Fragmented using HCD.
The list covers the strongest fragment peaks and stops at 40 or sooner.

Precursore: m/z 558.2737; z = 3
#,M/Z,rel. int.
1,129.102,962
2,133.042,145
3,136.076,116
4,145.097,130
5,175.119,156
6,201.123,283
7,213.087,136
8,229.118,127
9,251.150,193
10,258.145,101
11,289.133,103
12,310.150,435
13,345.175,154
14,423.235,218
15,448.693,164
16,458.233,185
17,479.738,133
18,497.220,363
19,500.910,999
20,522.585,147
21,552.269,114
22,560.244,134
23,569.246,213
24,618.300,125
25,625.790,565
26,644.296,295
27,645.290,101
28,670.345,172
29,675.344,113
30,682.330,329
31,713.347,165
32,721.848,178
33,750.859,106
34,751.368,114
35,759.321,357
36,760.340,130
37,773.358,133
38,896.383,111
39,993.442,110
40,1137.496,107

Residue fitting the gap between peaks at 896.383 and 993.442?
The interval measures 97.059 and matches proline (P), residue mass 97.053.

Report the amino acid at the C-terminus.
Arginine (R).

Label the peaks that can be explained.
175.119: y1 | 458.233: y4 | 644.296: y6 | 759.321: y7 | 896.383: y8 | 448.693: y8^2+ | 993.442: y9 | 497.220: y9^2+ | 1137.496: y11 | 569.246: y11^2+ | 625.790: y12^2+ | 682.330: y13^2+ | 750.859: y14^2+ | 500.910: y14^3+ | 310.150: b3 | 423.235: b4 | 560.244: y11-18^2+ | 145.097: a2 | 552.269: p-18^3+ | 251.150: int(HL) | 258.145: int(IGS) | 751.368: y14^2+ M+1

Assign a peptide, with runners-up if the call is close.
  TAHLIGSPHDGEGPER: very strong